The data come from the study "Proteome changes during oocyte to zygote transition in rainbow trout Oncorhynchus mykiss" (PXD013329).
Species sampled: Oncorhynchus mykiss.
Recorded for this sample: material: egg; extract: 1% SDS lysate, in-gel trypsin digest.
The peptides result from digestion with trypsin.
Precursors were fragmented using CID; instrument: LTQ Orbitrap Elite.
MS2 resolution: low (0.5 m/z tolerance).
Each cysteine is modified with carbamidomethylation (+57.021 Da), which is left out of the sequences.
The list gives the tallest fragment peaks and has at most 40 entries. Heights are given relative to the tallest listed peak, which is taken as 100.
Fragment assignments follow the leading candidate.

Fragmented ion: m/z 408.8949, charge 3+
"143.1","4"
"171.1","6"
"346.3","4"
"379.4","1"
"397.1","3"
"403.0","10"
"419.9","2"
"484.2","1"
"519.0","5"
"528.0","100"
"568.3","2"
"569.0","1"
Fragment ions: 419.9 = y7++; 528.0 = y9++ +SE; 171.1 = b2 +AV; 568.3 = y10-H2O++; 143.1 = a2; 403.0 = precursor-H2O+++
Best candidate: AVSETVLNVHR (prob. 0.80)